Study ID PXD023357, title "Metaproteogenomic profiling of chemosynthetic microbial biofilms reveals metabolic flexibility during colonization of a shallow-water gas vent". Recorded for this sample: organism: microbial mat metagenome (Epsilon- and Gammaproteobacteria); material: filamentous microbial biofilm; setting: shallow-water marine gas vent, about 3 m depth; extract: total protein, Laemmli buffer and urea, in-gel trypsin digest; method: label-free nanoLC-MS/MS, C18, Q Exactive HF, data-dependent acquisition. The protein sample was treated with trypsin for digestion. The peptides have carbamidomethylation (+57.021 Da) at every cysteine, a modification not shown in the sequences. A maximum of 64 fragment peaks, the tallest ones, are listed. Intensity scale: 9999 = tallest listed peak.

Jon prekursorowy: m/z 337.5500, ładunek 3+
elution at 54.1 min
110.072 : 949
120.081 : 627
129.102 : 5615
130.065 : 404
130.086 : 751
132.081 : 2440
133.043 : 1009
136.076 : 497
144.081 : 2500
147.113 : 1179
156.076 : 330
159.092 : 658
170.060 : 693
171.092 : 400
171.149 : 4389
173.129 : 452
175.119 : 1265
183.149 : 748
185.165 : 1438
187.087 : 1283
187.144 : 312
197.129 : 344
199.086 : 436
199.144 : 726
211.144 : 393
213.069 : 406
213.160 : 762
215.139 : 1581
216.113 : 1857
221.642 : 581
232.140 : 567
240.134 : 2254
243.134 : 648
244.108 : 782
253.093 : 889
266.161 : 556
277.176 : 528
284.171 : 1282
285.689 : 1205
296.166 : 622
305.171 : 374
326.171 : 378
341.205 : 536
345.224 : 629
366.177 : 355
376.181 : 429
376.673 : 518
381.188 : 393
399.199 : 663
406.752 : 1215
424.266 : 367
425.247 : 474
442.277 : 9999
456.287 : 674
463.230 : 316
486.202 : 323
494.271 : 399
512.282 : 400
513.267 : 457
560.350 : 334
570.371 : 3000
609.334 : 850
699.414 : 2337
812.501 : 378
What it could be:
- VVLEKPIGR | high, 99%
Calculated mass: 1009.6284 Da
Mass error: -0.2 ppm
Backbone bonds with an ion: 8 of 8
Neutral mass: 1009.628 Da
Order taken from the database: none
Ion assignments:
110.072 : 949 (?)
120.081 : 627 (?)
129.102 : 5615 (?)
130.065 : 404 (?)
130.086 : 751 (?)
132.081 : 2440 (?)
133.043 : 1009 (?)
136.076 : 497 (?)
144.081 : 2500 (?)
147.113 : 1179 (?)
156.076 : 330 (?)
159.092 : 658 (?)
170.060 : 693 (?)
171.092 : 400 (?)
171.149 : 4389 (a2)
173.129 : 452 (?)
175.119 : 1265 (y1)
183.149 : 748 (int(PI-28))
185.165 : 1438 (int(VL-28))
187.087 : 1283 (?)
187.144 : 312 (?)
197.129 : 344 (?)
199.086 : 436 (?)
199.144 : 726 (b2)
211.144 : 393 (int(PI))
213.069 : 406 (?)
213.160 : 762 (int(VL))
215.139 : 1581 (int(LE-28))
216.113 : 1857 (?)
221.642 : 581 (y4(2+))
232.140 : 567 (y2)
240.134 : 2254 (?)
243.134 : 648 (int(LE))
244.108 : 782 (?)
253.093 : 889 (?)
266.161 : 556 (?)
277.176 : 528 (y5-17(2+))
284.171 : 1282 (?)
285.689 : 1205 (y5(2+))
296.166 : 622 (?)
305.171 : 374 (?)
326.171 : 378 (?)
341.205 : 536 (y6-18(2+))
345.224 : 629 (y3)
366.177 : 355 (?)
376.181 : 429 (?)
376.673 : 518 (?)
381.188 : 393 (?)
399.199 : 663 (?)
406.752 : 1215 (y7(2+))
424.266 : 367 (y4-18)
425.247 : 474 (y4-17)
442.277 : 9999 (y4)
456.287 : 674 (y8(2+))
463.230 : 316 (?)
486.202 : 323 (?)
494.271 : 399 (?)
512.282 : 400 (?)
513.267 : 457 (?)
560.350 : 334 (?)
570.371 : 3000 (y5)
609.334 : 850 (?)
699.414 : 2337 (y6)
812.501 : 378 (y7)